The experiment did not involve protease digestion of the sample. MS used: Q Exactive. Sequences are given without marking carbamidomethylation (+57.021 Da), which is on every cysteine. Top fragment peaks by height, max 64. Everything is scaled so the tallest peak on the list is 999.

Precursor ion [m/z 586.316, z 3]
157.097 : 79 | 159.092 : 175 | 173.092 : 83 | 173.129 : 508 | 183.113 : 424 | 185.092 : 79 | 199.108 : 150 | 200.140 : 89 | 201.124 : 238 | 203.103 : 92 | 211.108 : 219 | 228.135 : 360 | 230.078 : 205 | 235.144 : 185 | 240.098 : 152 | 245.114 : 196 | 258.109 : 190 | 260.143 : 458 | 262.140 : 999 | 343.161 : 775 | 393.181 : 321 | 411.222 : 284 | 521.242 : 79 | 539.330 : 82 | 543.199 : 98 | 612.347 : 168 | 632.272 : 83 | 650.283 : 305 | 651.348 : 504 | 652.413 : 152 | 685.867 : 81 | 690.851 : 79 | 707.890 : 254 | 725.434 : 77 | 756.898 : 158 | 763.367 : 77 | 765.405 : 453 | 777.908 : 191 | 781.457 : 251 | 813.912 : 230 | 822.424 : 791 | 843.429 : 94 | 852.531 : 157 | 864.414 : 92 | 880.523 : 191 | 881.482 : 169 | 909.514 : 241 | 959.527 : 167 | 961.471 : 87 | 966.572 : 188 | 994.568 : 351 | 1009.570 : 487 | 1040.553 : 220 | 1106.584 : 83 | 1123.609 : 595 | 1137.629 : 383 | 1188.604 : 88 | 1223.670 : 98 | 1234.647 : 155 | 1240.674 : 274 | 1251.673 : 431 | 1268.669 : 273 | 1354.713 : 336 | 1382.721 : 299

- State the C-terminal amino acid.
  D = aspartate.

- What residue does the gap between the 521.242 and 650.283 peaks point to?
  Observed difference: 129.041. Matching residue: glutamate (E). Residue mass: 129.043.

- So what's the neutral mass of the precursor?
  A neutral mass of 1755.926 Da follows from (m/z − 1.00728) × 3.

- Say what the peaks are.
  {"y2 +KD": 262.140, "y3 +M": 393.181, "y4 +Q": 521.242, "y5 +E": 650.283, "y6 +I": 763.367, "y7 +T": 864.414, "y8 +P": 961.471, "y10 +RA": 1188.604, "y11(2+) +I": 651.348, "y12(2+) +I": 707.890, "y13(2+) +D": 765.405, "y14(2+) +N": 822.424, "b2 +IN": 228.135, "b3 +D": 343.161, "b6 +IIR": 725.434, "b9 +APT": 994.568, "y2-NH3": 245.114, "y5-H2O": 632.272, "y13-NH3(2+)": 756.898, "y14-NH3(2+)": 813.912, "b2-NH3": 211.108, "a2": 200.140, "a9": 966.572, "int(PT)": 199.108, "int(ND)": 230.078, "int(EQ-H2O)": 240.098, "int(EQ)": 258.109, "int(MK)": 260.143}

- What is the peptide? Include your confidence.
  INDIIRAPTIEQMKD
Estimated confidence: 0.99

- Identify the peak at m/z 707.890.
  m/z 707.890, ion y12(2+), the last 12 residues (IIRAPTIEQMKD), charge 2+.